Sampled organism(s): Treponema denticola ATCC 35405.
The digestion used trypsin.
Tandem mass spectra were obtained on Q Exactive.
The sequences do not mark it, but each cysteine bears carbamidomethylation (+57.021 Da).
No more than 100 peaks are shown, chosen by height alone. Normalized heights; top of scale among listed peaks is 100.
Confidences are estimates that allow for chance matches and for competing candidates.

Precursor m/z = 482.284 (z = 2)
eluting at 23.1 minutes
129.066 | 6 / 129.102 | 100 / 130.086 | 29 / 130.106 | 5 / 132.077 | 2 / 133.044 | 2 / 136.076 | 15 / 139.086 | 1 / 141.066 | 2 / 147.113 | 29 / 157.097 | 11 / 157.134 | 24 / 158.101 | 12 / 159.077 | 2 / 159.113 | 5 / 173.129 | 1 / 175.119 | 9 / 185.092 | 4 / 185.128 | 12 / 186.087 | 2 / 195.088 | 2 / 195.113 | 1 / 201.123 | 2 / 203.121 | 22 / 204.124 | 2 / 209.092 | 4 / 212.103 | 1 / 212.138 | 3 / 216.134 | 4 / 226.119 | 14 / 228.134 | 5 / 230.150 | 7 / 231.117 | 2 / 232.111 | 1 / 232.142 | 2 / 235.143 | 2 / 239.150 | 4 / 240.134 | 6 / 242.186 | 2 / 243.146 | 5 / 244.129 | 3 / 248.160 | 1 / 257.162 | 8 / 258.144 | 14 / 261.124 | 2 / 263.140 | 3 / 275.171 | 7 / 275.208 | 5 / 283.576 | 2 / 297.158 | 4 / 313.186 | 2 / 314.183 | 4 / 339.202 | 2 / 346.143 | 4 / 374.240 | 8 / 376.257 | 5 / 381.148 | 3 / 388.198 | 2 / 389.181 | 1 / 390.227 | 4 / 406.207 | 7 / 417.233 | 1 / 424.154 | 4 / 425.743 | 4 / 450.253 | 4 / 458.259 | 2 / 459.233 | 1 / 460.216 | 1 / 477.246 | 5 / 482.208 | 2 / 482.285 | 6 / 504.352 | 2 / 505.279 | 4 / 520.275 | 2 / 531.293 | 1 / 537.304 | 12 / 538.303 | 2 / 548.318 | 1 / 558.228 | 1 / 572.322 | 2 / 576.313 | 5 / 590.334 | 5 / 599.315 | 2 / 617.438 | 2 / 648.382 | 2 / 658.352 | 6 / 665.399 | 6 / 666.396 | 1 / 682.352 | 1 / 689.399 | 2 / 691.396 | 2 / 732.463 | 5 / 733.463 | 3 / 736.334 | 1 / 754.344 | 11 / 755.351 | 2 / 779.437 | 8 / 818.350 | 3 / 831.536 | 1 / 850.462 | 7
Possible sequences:
* LANKYVQK - 0.99
Modified residues: none
Elemental formula: C44H74N12O12
Calculated monoisotopic mass: 962.5549 Da
From protein: Tetracenomycin polyketide synthesis O-methyltransferase TcmP, putative (TDE_0301, Q73QZ2)
Protein positions: 193-200
Order not shown by the fragments: none
Annotated peaks: 147.113 is y1 | 275.171 is y2 | 374.240 is y3 | 537.304 is y4 | 665.399 is y5 | 779.437 is y6 | 390.227 is y6++ | 425.743 is y7++ | 185.128 is b2 | 590.334 is b5 | 689.399 is b6 | 129.102 is y1-H2O | 130.086 is y1-NH3 | 257.162 is y2-H2O | 258.144 is y2-NH3 | 520.275 is y4-NH3 | 417.233 is y7-NH3++ | 572.322 is b5-H2O | 157.134 is a2 | 482.285 is prec++ | 314.183 is int. ANK | 406.207 is int. NKY | 477.246 is int. ANKY | 505.279 is int. NKYV | 136.076 is imm(Y) | 130.106 is y1-H2O M+1 | 538.303 is y4 M+1